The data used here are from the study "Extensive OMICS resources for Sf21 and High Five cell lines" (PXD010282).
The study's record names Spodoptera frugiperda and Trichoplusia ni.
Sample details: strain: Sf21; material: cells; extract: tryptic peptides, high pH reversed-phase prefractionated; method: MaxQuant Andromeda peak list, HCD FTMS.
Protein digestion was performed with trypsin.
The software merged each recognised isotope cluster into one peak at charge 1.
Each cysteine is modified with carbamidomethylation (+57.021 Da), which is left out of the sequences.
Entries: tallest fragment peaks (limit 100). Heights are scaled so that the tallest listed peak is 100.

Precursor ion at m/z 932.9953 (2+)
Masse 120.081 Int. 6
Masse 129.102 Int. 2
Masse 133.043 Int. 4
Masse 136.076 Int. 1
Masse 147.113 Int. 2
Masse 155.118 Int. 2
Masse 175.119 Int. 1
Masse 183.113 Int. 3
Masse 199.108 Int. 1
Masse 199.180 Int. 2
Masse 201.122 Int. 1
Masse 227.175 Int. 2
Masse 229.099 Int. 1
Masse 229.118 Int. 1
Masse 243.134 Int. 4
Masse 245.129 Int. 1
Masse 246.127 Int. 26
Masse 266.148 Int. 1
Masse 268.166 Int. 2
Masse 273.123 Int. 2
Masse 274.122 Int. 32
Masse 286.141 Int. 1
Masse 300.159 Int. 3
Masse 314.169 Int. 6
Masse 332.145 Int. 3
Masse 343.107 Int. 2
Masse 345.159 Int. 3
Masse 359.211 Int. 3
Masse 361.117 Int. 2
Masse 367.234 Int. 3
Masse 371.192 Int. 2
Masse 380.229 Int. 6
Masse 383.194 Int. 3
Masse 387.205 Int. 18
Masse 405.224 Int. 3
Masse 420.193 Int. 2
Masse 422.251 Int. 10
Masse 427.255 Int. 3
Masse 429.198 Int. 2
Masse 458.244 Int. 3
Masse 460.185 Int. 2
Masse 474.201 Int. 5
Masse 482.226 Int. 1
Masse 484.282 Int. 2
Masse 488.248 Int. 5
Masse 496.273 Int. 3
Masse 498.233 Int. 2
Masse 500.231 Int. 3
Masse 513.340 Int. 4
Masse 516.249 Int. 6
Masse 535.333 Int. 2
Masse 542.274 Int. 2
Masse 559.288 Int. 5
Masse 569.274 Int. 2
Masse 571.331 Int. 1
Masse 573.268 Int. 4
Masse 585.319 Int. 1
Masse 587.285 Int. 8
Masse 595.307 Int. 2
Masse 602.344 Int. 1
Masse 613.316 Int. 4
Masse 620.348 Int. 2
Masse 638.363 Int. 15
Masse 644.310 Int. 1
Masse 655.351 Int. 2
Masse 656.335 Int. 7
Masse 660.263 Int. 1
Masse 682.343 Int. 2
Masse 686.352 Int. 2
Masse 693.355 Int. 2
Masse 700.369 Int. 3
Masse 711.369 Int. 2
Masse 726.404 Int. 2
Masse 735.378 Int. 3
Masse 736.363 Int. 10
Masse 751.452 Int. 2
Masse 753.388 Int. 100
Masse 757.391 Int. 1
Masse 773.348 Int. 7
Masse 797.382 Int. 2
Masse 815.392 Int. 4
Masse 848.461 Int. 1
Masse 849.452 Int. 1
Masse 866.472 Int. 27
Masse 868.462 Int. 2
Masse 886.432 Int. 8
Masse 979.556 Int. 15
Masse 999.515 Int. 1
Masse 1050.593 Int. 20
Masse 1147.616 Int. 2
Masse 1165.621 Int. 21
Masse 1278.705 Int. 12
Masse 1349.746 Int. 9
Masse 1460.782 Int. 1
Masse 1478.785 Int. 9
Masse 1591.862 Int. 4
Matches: {"CLIEALDAILPPARPTD": "99%"}
Modified residues: only the fixed ones | Chemical formula: C82H137N21O26S | Share of listed intensity explained: 75% | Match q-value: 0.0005 | Precursor neutral mass: 1863.976 Da | Peptide ends: one end was not made by the enzyme
Labelled peaks:
753.388: y7
274.122: b2
866.472: y8
246.127: a2
1165.621: y11
1050.593: y10
387.205: b3
979.556: y9
1278.705: y12
736.363: y7-NH3
422.251: PPAR internal
1478.785: y14
1349.746: y13
886.432: b8
587.285: b5
656.335: y6
516.249: b4
314.169: IEA internal
488.248: y4
559.288: y5
133.043: a1
243.134: IE internal
1591.862: y15
815.392: b7
735.378: y7-H2O
332.145: y3
359.211: a3
700.369: b6
427.255: LIEA internal
429.198: EALD internal
371.192: ALDA internal
797.382: b7-H2O
227.175: LI internal
620.348: PPARPT internal
199.180: LI-CO internal
569.274: b5-H2O
498.233: b4-H2O
1147.616: y11-H2O
999.515: b9
849.452: y8-NH3
199.108: PT internal
1460.782: y14-H2O
848.461: y8-H2O
266.148: PPA internal
229.118: LD internal
201.122: LD-CO internal